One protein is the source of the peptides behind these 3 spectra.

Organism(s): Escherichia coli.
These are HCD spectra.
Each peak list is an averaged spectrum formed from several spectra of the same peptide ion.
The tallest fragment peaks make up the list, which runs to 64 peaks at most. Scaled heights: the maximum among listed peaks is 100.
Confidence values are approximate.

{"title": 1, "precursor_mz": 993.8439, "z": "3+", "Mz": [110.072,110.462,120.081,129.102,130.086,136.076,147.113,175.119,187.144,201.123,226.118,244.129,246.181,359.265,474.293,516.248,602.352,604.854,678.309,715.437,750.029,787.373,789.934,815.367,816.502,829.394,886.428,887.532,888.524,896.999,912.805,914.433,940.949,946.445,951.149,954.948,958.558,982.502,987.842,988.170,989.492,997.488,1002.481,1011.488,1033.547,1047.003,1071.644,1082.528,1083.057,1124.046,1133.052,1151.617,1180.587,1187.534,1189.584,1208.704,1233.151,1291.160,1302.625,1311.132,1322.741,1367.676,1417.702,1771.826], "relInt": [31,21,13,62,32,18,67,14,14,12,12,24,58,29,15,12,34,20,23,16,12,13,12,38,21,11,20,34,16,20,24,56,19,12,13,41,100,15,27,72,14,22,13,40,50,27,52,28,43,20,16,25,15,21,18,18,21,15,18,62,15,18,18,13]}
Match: KDGVDYHVSADLTGQANHLAATIGADIVK [very high]
Fragment matches:
| m/z | ion |
|---|---|
| 110.072 | imm H |
| 129.102 | y1-H2O |
| 130.086 | y1-NH3 |
| 136.076 | imm Y |
| 147.113 | y1 |
| 226.118 | b2-H2O |
| 244.129 | b2 |
| 246.181 | y2 |
| 359.265 | y3 |
| 474.293 | y4 |
| 602.352 | y6 |
| 604.854 | y12++ |
| 678.309 | b6 |
| 715.437 | y7 |
| 787.373 | a7 |
| 789.934 | y16++ |
| 815.367 | b7 |
| 829.394 | b16++ |
| 896.999 | y18++ |
| 912.805 | y27+++ |
| 914.433 | b8 |
| 951.149 | y28+++ |
| 954.948 | b18++ |
| 958.558 | y10 |
| 987.842 | parent-H2O+++ |
| 988.170 | parent-NH3+++ |
| 1002.481 | b19-H2O++ |
| 1011.488 | b19++ |
| 1033.547 | y21++ |
| 1047.003 | b20++ |
| 1071.644 | y11 |
| 1082.528 | b21++ |
| 1124.046 | b22-H2O++ |
| 1133.052 | b22++ |
| 1151.617 | y23++ |
| 1180.587 | b23-H2O++ |
| 1187.534 | b11 |
| 1189.584 | b23++ |
| 1208.704 | y12 |
| 1233.151 | y24++ |
| 1302.625 | b26-NH3++ |
| 1311.132 | b26++ |
| 1322.741 | y13 |
| 1367.676 | b27++ |
| 1417.702 | y28-NH3++ |
| 1771.826 | b17 |

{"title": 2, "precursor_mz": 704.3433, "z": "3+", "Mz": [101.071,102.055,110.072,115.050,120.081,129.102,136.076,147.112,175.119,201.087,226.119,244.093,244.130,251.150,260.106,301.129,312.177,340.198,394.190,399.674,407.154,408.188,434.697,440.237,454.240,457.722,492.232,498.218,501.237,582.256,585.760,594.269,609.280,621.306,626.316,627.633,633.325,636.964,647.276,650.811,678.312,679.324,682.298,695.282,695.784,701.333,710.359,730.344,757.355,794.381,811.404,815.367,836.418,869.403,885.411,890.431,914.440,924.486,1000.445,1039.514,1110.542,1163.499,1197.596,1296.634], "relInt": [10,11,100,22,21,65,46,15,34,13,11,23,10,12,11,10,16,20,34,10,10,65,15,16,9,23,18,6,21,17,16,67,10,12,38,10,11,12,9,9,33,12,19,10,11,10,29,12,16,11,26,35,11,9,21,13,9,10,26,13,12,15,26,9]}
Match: KDGVDYHVSADLTGQANHLA [very high]
Fragment matches:
| m/z | ion |
|---|---|
| 101.071 | imm Q |
| 110.072 | imm H |
| 136.076 | imm Y |
| 226.119 | b2-H2O |
| 244.130 | b2 |
| 251.150 | int HL |
| 301.129 | int YH |
| 340.198 | y3 |
| 399.674 | b7-NH3++ |
| 408.188 | b7++ |
| 454.240 | y4 |
| 457.722 | b8++ |
| 492.232 | b9-H2O++ |
| 498.218 | b5-NH3 |
| 501.237 | b9++ |
| 585.760 | b11-NH3++ |
| 594.269 | b11++ |
| 650.811 | b12++ |
| 678.312 | b6 |
| 679.324 | b6 iso1 |
| 701.333 | b13++ |
| 710.359 | y7 |
| 794.381 | y8-NH3 |
| 811.404 | y8 |
| 815.367 | b7 |
| 914.440 | b8 |
| 924.486 | y9 |
| 1039.514 | y10 |
| 1110.542 | y11 |
| 1197.596 | y12 |
| 1296.634 | y13 |

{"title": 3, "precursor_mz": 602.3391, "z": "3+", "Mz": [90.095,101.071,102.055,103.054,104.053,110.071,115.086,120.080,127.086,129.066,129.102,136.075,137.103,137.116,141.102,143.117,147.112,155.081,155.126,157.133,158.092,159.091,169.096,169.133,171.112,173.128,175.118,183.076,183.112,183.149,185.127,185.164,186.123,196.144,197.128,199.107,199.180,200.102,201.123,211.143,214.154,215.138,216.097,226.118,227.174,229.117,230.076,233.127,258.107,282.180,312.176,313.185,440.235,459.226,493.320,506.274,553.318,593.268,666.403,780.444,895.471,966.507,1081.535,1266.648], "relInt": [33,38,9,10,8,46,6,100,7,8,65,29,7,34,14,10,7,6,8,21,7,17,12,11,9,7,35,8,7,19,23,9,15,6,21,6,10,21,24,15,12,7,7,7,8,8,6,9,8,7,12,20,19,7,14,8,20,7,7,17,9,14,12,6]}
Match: IAQLLGKDADNLLQHR [very high]
Fragment matches:
| m/z | ion |
|---|---|
| 101.071 | imm Q |
| 110.071 | imm H |
| 157.133 | a2 |
| 158.092 | y1-NH3 |
| 175.118 | y1 |
| 185.127 | b2 |
| 312.176 | y2 |
| 313.185 | b3 |
| 440.235 | y3 |
| 553.318 | y4 |
| 666.403 | y5 |
| 780.444 | y6 |
| 895.471 | y7 |
| 966.507 | y8 |
| 1081.535 | y9 |
| 1266.648 | y11 |

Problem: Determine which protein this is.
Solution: Fructose-bisphosphate aldolase class 1 (fbaB, P0A991).

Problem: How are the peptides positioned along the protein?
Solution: IAQLLGKDADNLLQHR (4-19), KDGVDYHVSADLTGQANHLA (209-228), KDGVDYHVSADLTGQANHLAATIGADIVK (209-237).

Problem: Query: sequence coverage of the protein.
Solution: Covered residues: 45/350 (13%).